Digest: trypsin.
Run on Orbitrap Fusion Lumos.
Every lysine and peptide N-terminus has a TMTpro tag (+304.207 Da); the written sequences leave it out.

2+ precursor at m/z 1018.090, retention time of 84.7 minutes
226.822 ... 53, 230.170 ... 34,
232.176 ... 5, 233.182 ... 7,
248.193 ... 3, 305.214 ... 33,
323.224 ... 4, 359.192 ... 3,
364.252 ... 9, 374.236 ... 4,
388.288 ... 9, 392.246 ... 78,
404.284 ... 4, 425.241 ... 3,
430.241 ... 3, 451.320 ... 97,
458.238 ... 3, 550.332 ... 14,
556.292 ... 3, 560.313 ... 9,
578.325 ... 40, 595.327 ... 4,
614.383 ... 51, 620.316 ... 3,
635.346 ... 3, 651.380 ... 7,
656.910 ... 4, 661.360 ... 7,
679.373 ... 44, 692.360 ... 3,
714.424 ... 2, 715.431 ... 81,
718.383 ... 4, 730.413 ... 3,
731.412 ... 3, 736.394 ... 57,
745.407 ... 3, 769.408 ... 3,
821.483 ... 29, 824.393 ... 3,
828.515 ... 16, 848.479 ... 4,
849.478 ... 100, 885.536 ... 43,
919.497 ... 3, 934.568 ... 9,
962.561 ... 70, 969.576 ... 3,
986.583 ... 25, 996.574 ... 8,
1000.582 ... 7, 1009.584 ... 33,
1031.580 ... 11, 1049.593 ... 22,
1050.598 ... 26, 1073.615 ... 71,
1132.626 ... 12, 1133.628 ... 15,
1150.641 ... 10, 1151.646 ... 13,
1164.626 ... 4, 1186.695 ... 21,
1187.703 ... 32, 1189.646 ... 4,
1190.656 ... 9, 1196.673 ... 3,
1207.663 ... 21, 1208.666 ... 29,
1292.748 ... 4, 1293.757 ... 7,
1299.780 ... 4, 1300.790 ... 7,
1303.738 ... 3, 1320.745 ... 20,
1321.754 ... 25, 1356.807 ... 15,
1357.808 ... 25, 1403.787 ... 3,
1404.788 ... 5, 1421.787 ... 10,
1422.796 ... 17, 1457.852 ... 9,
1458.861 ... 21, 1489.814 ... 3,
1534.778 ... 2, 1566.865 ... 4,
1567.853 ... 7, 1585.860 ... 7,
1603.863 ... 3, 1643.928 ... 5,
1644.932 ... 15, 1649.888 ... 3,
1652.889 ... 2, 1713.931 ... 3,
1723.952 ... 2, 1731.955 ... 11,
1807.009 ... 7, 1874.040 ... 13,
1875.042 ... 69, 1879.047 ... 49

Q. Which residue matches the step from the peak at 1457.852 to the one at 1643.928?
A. A residue mass of 186.079, that of tryptophan (W), matches the observed gap of 186.076.

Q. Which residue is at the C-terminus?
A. Lysine, written K.

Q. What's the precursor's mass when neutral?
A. M = (m/z − 1.00728) × 2 = 2034.165 Da.

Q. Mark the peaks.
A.
  451.320 y1 +K
  614.383 y2 +Y
  715.431 y3 +T
  828.515 y4 +I
  885.536 y5 +G
  986.583 y6 +T
  1073.615 y7 +S
  1186.695 y8 +I
  1299.780 y9 +L
  1356.807 y10 +G
  1457.852 y11 +T
  1643.928 y12 +W
  392.246 b1 +S
  578.325 b2 +W
  679.373 b3 +T
  736.394 b4 +G
  849.478 b5 +L
  962.561 b6 +I
  1049.593 b7 +S
  1150.641 b8 +T
  1207.663 b9 +G
  1320.745 b10 +I
  1421.787 b11 +T
  560.313 b2-H2O
  661.360 b3-H2O
  718.383 b4-H2O
  1031.580 b7-H2O
  1132.626 b8-H2O
  1189.646 b9-H2O
  1403.787 b11-H2O
  364.252 a1
  550.332 a2
  651.380 a3
  821.483 a5
  934.568 a6
  1292.748 a10
  1009.584 prec-NH3^2+
  359.192 int(ISTG)
  458.238 int(WTGL)
  305.214 tag ion
  1050.598 b7 iso1
  1133.628 b8-H2O iso1
  1151.646 b8 iso1
  1208.666 b9 iso1
  1321.754 b10 iso1
  1357.808 y10 iso1
  1422.796 b11 iso1

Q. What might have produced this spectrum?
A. {"SWTGLISTGITYK": "very strong"}

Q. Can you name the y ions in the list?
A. y1, y2, y3, y4, y5, y6, y7, y8, y9, y10, y11 and y12.

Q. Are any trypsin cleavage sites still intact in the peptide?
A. It has none.

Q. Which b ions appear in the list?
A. b1, b2, b3, b4, b5, b6, b7, b8, b9, b10 and b11.